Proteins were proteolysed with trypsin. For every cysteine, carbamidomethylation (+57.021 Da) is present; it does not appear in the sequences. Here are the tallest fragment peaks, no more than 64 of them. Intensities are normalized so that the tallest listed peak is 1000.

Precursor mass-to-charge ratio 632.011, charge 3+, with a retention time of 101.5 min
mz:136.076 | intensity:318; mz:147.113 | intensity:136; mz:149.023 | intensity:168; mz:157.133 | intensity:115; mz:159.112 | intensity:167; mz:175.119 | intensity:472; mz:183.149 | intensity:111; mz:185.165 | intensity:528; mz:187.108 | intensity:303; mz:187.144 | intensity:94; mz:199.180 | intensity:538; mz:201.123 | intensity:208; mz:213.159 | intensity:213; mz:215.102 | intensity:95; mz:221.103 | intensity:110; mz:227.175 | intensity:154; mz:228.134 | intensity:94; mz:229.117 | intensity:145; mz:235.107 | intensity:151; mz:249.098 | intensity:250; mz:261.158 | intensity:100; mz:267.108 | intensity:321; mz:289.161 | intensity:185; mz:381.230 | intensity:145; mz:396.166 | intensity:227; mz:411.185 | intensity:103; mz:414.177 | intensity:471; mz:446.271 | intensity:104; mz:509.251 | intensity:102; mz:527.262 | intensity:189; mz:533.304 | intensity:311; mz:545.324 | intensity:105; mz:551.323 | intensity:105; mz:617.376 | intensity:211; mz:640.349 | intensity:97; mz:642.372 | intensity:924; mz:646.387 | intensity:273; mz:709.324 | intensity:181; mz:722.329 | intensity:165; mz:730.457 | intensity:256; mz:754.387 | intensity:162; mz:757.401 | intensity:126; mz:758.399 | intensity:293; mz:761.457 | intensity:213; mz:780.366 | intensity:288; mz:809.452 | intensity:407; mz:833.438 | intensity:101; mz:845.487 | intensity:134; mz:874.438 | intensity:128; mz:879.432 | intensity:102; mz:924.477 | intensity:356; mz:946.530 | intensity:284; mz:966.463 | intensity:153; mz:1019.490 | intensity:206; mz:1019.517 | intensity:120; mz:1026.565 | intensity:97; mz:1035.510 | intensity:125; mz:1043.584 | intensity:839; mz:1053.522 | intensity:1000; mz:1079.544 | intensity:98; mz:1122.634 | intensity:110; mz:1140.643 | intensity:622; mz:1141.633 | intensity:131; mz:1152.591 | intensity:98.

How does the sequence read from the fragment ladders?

The precursor at m/z 632.011 with charge 3+ has a neutral mass of 1893.011 Da.

In the y series, reading runs from the C-terminus and begins at water plus a proton (19.018):
y1 175.119: +156.101 = R
y(n) 617.376: +442.257 = residues not identified by this step
y(n) 730.457: +113.081 = L/I
y(n) 845.487: +115.030 = D
y(n) 946.530: +101.043 = T
y(n) 1043.584: +97.054 = P
y(n) 1140.643: +97.059 = P
MH+ minus the last y ion: 753.38 = residues not identified by this step

b-ion series, N-terminus onward, starting at 1.007 (a proton):
b2 267.108: +266.101 = a gap that could be E + H
b3 414.177: +147.069 = F
b4 527.262: +113.085 = L/I
b5 640.349: +113.087 = L/I
b6 754.387: +114.038 = N

The steps fix [266.101]FLLNPPTDL[442.257]R, where a mass stands for residues that they leave open. Each L may be isoleucine.

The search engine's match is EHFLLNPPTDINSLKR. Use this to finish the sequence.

The gap of 266.101 is EH, calculated 266.102.
The gap of 442.257 is NSLK, calculated 442.254.
Peptide mass: 1893.011 Da (calculated).

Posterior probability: 0.99
Fragment ions: 175.119 -> y1 | 249.098 -> b2-H2O | 267.108 -> b2 | 396.166 -> b3-H2O | 411.185 -> int PPTD | 414.177 -> b3 | 509.251 -> b4-H2O | 527.262 -> b4 | 617.376 -> y5 | 640.349 -> b5 | 730.457 -> y6 | 754.387 -> b6 | 833.438 -> b7-H2O | 845.487 -> y7 | 946.530 -> y8 | 1026.565 -> y9-NH3 | 1043.584 -> y9 | 1122.634 -> y10-H2O | 1140.643 -> y10